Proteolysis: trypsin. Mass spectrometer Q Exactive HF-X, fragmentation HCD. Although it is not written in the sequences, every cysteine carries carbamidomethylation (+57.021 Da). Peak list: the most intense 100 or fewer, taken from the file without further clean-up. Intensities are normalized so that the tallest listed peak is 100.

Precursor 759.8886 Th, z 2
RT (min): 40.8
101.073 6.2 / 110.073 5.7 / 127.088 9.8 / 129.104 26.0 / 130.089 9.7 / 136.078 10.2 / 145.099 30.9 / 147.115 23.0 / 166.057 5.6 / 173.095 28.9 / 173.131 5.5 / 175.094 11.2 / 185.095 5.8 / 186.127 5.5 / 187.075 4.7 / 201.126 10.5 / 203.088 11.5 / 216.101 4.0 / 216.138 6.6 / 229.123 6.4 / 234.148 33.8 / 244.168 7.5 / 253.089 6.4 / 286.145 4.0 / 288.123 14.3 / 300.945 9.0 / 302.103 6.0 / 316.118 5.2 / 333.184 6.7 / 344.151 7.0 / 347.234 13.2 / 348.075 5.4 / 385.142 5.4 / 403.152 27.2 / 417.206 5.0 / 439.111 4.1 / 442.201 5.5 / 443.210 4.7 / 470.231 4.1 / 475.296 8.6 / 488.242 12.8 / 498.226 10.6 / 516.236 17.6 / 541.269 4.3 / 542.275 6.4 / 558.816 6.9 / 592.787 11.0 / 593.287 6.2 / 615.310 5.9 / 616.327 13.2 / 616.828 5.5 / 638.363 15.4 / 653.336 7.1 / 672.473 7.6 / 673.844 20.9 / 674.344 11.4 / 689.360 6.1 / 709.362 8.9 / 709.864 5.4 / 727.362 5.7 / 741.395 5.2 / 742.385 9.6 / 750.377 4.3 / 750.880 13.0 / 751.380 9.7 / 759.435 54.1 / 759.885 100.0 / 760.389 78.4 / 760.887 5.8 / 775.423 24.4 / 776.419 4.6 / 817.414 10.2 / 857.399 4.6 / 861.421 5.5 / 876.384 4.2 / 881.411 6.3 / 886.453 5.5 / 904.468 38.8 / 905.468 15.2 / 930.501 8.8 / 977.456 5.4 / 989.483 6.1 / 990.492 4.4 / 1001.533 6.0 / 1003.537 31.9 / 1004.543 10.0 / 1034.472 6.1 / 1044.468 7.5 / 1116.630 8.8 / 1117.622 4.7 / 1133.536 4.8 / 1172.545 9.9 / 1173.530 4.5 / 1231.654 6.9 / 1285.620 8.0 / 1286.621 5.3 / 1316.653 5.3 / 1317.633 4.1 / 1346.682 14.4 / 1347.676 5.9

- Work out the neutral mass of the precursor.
  Neutral mass: 1517.763 Da; formula: (m/z − 1.00728) × 2.

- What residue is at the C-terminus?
  Lysine, K.

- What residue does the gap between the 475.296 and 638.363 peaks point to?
  Subtraction gives 163.067, which matches the residue mass of tyrosine (Y) (163.063).

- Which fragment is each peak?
  - 147.115: y1
- 234.148: y2
- 347.234: y3
- 475.296: y4
- 638.363: y5
- 775.423: y6
- 904.468: y7
- 1003.537: y8
- 1116.630: y9
- 558.816: y9^2+
- 1231.654: y10
- 616.327: y10^2+
- 1346.682: y11
- 673.844: y11^2+
- 709.362: y12^2+
- 173.095: b2
- 288.123: b3
- 403.152: b4
- 516.236: b5
- 615.310: b6
- 881.411: b8
- 1044.468: b9
- 1172.545: b10
- 1285.620: b11
- 129.104: y1-18
- 130.089: y1-17
- 216.138: y2-18
- 886.453: y7-18
- 385.142: b4-18
- 498.226: b5-18
- 145.099: a2
- 488.242: a5
- 750.880: parent-18^2+
- 759.885: parent^2+
- 173.131: int. LS-28
- 187.075: int. AD
- 201.126: int. LS
- 229.123: int. DL
- 302.103: int. ADD
- 344.151: int. DDL
- 101.073: immonium Q
- 110.073: immonium H
- 136.078: immonium Y
- 616.828: y10^2+ isotope
- 674.344: y11^2+ isotope
- 709.864: y12^2+ isotope
- 751.380: parent-18^2+ isotope
- 760.389: parent^2+ isotope
- 760.887: parent^2+ 2nd isotope
- 776.419: y6 isotope
- 905.468: y7 isotope
- 1004.543: y8 isotope
- 1286.621: b11 isotope
- 1347.676: y11 isotope

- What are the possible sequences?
  TADDLVEHYQLSK (99%)

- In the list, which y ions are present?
  y1, y2, y3, y4, y5, y6, y7, y8, y9, y10, y11 and y12.